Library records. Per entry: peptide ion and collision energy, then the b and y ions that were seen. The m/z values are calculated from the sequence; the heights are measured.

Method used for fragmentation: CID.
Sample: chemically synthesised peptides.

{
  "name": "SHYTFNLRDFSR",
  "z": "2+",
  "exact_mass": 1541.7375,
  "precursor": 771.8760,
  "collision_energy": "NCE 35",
  "moz": [225.098, 262.151, 388.162, 397.219, 409.219, 432.206, 454.241, 489.209, 510.257, 524.246, 527.775, 567.770, 578.299, 636.278, 641.304, 680.347, 684.820, 728.360, 750.321, 793.432, 863.405, 907.474, 1019.506, 1054.543, 1134.533, 1155.591, 1281.601, 1318.654, 1368.633],
  "intensity": [96, 14, 132, 1, 591, 3, 8, 50, 31, 116, 20, 28, 34, 22, 30, 38, 71, 110, 334, 26, 41, 39, 113, 36, 999, 43, 32, 23, 70],
  "label": ["b2", "y2", "b3", "y6++", "y3", "b7++", "y7++", "b4", "b8++", "y4", "y8++", "b9++", "y9++", "b5", "b10++", "y5", "b11++", "y11++", "b6", "y6", "b7", "y7", "b8", "y8", "b9", "y9", "b10", "y10", "b11"]
}

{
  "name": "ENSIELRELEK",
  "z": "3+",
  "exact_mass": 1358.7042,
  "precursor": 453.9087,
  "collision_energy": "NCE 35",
  "moz": [147.113, 195.123, 244.093, 259.645, 276.155, 331.125, 337.695, 389.239, 394.237, 421.722, 444.209, 458.759, 486.243, 515.301, 518.282, 558.817, 573.251, 674.383, 686.336, 787.467, 842.437, 971.479, 1084.563],
  "intensity": [55, 13, 24, 11, 28, 60, 169, 45, 617, 609, 70, 999, 14, 326, 55, 870, 65, 8, 3, 3, 1, 1, 2],
  "label": ["y1", "y3++", "b2", "y4++", "y2", "b3", "y5++", "y3", "y6++", "b7++", "b4", "y7++", "b8++", "y8++", "y4", "y9++", "b5", "y5", "b6", "y6", "b7", "b8", "b9"]
}

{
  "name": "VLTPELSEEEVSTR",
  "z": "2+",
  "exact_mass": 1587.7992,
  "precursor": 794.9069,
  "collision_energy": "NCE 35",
  "moz": [276.167, 314.207, 363.199, 411.260, 425.201, 462.267, 468.717, 525.259, 540.303, 589.780, 591.310, 638.307, 653.387, 688.831, 720.352, 740.419, 745.373, 849.395, 869.461, 936.427, 998.504, 1049.511, 1127.547, 1178.554, 1226.615, 1275.606, 1313.647, 1376.654, 1414.695],
  "intensity": [18, 56, 56, 5, 7, 40, 7, 9, 9, 21, 58, 803, 21, 999, 53, 46, 48, 40, 19, 59, 13, 23, 35, 18, 52, 344, 19, 88, 19],
  "label": ["y2", "b3", "y3", "b4", "y7++", "y4", "y8++", "y9++", "b5", "y10++", "y5", "y11++", "b6", "y12++", "y6", "b7", "y13++", "y7", "b8", "y8", "b9", "y9", "b10", "y10", "b11", "y11", "b12", "y12", "b13"]
}

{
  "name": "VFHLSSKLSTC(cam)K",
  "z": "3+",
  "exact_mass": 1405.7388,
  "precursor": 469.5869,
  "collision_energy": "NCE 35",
  "moz": [147.113, 154.075, 204.599, 247.144, 248.115, 249.147, 304.657, 307.143, 336.179, 368.705, 384.203, 400.227, 408.191, 412.221, 455.737, 456.769, 495.223, 497.287, 500.285, 512.279, 550.809, 580.808, 584.319, 608.307, 630.824, 654.342, 671.351, 736.402, 799.446, 823.434, 910.466, 912.530, 999.562, 1023.550, 1100.610],
  "intensity": [11, 1, 1, 62, 10, 3, 38, 15, 2, 22, 102, 50, 43, 22, 110, 112, 184, 43, 17, 249, 5, 999, 25, 120, 14, 260, 23, 5, 37, 7, 39, 6, 1, 11, 1],
  "label": ["y1", "y2++", "y3++", "b2", "y4++", "b4++", "y5++", "y2", "b6++", "y6++", "b3", "b7++", "y3", "y7++", "y8++", "b8++", "y4", "b4", "b9++", "y9++", "b10++", "y10++", "b5", "y5", "b11++", "y11++", "b6", "y6", "b7", "y7", "y8", "b8", "b9", "y9", "b10"]
}

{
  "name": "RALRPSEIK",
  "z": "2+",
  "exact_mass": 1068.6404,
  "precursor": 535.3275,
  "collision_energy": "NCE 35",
  "moz": [228.146, 249.169, 260.197, 287.166, 297.695, 341.211, 341.230, 365.216, 389.239, 405.733, 457.277, 462.275, 476.271, 497.331, 573.324, 594.383, 681.415, 729.425, 810.458, 842.509, 913.547, 923.542],
  "intensity": [23, 26, 141, 1, 9, 94, 94, 3, 49, 999, 50, 797, 37, 301, 227, 6, 34, 58, 26, 47, 153, 48],
  "label": ["b2", "b4++", "y2", "y5++", "b5++", "b6++", "b3", "y6++", "y3", "b7++", "y8++", "b8++", "y4", "b4", "y5", "b5", "b6", "y6", "b7", "y7", "y8", "b8"]
}

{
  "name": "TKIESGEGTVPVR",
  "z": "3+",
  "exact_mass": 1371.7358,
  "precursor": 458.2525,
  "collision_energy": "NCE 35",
  "moz": [175.119, 186.124, 230.150, 235.658, 274.187, 280.158, 286.182, 308.669, 314.692, 343.234, 371.240, 373.190, 379.214, 401.701, 407.725, 451.241, 452.225, 470.309, 472.277, 501.759, 559.309, 571.356, 572.304, 599.819, 616.330, 628.378, 745.373, 757.420, 802.394, 901.474, 903.442, 1002.510],
  "intensity": [4, 27, 30, 15, 7, 1, 5, 1, 21, 5, 381, 44, 3, 18, 4, 16, 999, 63, 19, 286, 6, 17, 24, 2, 6, 25, 31, 2, 7, 1, 16, 10],
  "label": ["y1", "y3++", "b2", "y4++", "y2", "b5++", "y5++", "b6++", "y6++", "b3", "y3", "b7++", "y7++", "b8++", "y8++", "y9++", "b9++", "y4", "b4", "b10++", "b5", "y5", "y11++", "b12++", "b6", "y6", "b7", "y7", "b8", "y9", "b9", "b10"]
}

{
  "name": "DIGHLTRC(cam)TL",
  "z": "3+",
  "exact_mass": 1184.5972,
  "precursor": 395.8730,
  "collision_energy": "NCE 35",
  "moz": [132.102, 212.103, 229.118, 233.150, 275.144, 286.140, 319.169, 382.210, 397.219, 423.199, 450.740, 477.235, 479.250, 527.759, 535.792, 536.283, 549.281, 637.330, 650.329, 763.413, 793.432, 957.493],
  "intensity": [5, 2, 55, 2, 1, 1, 1, 10, 1, 2, 1, 2, 999, 38, 456, 456, 2, 1, 2, 2, 1, 1],
  "label": ["y1", "b4++", "b2", "y2", "y4++", "b3", "b6++", "y6++", "b7++", "b4", "y7++", "b8++", "y8++", "b9++", "y9++", "b5", "y4", "b6", "y5", "y6", "b7", "y8"]
}

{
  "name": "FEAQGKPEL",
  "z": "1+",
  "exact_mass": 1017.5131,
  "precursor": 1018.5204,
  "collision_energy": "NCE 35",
  "moz": [348.155, 358.197, 476.214, 486.292, 533.235, 543.314, 661.330, 671.372, 742.409, 758.383, 871.452, 887.426],
  "intensity": [165, 80, 467, 85, 376, 178, 999, 43, 436, 76, 22, 337],
  "label": ["b3", "y3", "b4", "y4", "b5", "y5", "b6", "y6", "y7", "b7", "y8", "b8"]
}

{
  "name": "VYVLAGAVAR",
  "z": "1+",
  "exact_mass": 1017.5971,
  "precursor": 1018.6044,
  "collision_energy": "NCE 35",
  "moz": [345.224, 362.207, 416.262, 473.283, 475.292, 544.320, 546.329, 603.350, 657.404, 674.387, 756.473, 773.456, 844.493, 919.536],
  "intensity": [30, 143, 77, 162, 91, 149, 142, 280, 188, 999, 159, 352, 104, 50],
  "label": ["y3", "b3", "y4", "y5", "b4", "y6", "b5", "b6", "y7", "b7", "y8", "b8", "b9", "y9"]
}

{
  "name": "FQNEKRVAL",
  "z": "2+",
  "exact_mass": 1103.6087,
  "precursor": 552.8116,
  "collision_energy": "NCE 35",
  "moz": [203.139, 276.134, 293.705, 302.207, 358.227, 390.177, 402.212, 415.248, 451.746, 458.309, 479.277, 487.264, 519.220, 586.404, 647.315, 715.446, 803.416, 829.489, 902.484, 957.548, 973.521],
  "intensity": [32, 472, 10, 13, 23, 74, 91, 308, 225, 316, 244, 735, 183, 574, 21, 216, 100, 999, 37, 16, 14],
  "label": ["y2", "b2", "y5++", "y3", "y6++", "b3", "b6++", "y7++", "b7++", "y4", "y8++", "b8++", "b4", "y5", "b5", "y6", "b6", "y7", "b7", "y8", "b8"]
}

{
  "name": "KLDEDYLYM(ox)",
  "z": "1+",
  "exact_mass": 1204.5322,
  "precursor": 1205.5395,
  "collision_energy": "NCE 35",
  "moz": [357.213, 442.201, 486.256, 601.283, 605.264, 720.291, 764.346, 849.333, 877.430, 964.360, 1040.494, 1077.444],
  "intensity": [12, 18, 28, 197, 39, 2, 199, 123, 587, 7, 999, 20],
  "label": ["b3", "y3", "b4", "b5", "y4", "y5", "b6", "y6", "b7", "y7", "b8", "y8"]
}

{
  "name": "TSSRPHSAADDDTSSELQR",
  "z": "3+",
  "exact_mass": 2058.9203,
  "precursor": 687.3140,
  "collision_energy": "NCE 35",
  "moz": [265.140, 276.119, 303.178, 316.672, 333.670, 360.188, 377.186, 410.712, 412.704, 416.262, 432.220, 448.223, 468.225, 505.736, 525.739, 529.273, 545.304, 563.250, 618.771, 620.763, 632.336, 654.289, 666.332, 671.287, 697.805, 714.803, 719.368, 753.364, 758.319, 814.861, 820.416, 822.840, 824.401, 879.382, 895.438, 935.443, 936.428, 979.944, 1010.465, 1050.470, 1125.492, 1165.497, 1236.534, 1240.519, 1307.571, 1341.567, 1394.603, 1428.599],
  "intensity": [1, 6, 58, 3, 57, 7, 117, 7, 208, 186, 104, 265, 6, 645, 5, 17, 207, 576, 58, 999, 448, 62, 358, 599, 42, 263, 712, 61, 98, 131, 525, 195, 87, 180, 59, 328, 386, 19, 39, 321, 22, 207, 135, 29, 44, 4, 30, 1],
  "label": ["b5++", "b3", "y2", "y5++", "b6++", "y6++", "b7++", "y7++", "b8++", "y3", "b4", "b9++", "y8++", "b10++", "y9++", "b5", "y4", "b11++", "y11++", "b12++", "y5", "y12++", "b6", "b13++", "y13++", "b14++", "y6", "b7", "b15++", "y15++", "y7", "b16++", "b8", "b17++", "b9", "y8", "y17++", "y18++", "b10", "y9", "b11", "y10", "y11", "b12", "y12", "b13", "y13", "b14"]
}

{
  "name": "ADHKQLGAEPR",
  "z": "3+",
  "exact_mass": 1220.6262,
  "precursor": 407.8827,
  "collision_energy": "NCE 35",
  "moz": [162.569, 175.119, 187.071, 201.111, 236.629, 265.140, 272.172, 290.646, 321.682, 324.130, 347.188, 375.698, 385.711, 401.214, 411.217, 449.759, 452.225, 472.251, 475.738, 518.288, 524.265, 529.273, 575.802, 580.284, 642.357, 693.368, 750.389, 770.416],
  "intensity": [12, 129, 43, 50, 32, 61, 999, 73, 92, 135, 505, 402, 173, 530, 49, 251, 168, 240, 971, 515, 58, 639, 132, 137, 80, 24, 36, 17],
  "label": ["b3++", "y1", "b2", "y3++", "y4++", "y5++", "y2", "b5++", "y6++", "b3", "b6++", "b7++", "y7++", "y3", "b8++", "y8++", "b4", "y4", "b9++", "y9++", "b10++", "y5", "y10++", "b5", "y6", "b6", "b7", "y7"]
}

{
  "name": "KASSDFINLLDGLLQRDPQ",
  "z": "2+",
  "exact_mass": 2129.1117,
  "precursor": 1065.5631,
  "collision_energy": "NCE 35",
  "moz": [359.156, 374.203, 488.759, 489.230, 515.257, 521.270, 545.301, 631.325, 634.354, 636.299, 643.316, 691.375, 744.409, 749.383, 756.400, 808.438, 821.452, 863.426, 869.484, 886.489, 922.481, 926.505, 944.002, 965.997, 976.510, 992.529, 1001.516, 1041.532, 1089.594, 1154.616, 1204.621, 1261.642, 1267.700, 1374.726, 1381.743, 1487.810, 1494.828, 1615.869, 1641.896, 1756.923, 1771.970, 1843.955, 1886.997, 1930.987, 1984.050],
  "intensity": [4, 2, 3, 47, 34, 1, 1, 1, 1, 15, 42, 2, 1, 56, 78, 2, 3, 24, 21, 51, 2, 607, 999, 5, 55, 38, 28, 116, 53, 108, 434, 9, 55, 47, 135, 36, 41, 28, 82, 11, 9, 8, 115, 7, 1],
  "label": ["y3", "b4", "b9++", "b5", "y4", "y9++", "b10++", "b12++", "y11++", "b6", "y5", "y12++", "b14++", "b7", "y6", "b15++", "y14++", "b8", "y7", "b16++", "y16++", "y8", "b17++", "y17++", "b9", "b18++", "y18++", "y9", "b10", "y10", "b11", "b12", "y11", "b13", "y12", "b14", "y13", "b15", "y14", "y15", "b16", "y16", "b17", "y17", "b18"]
}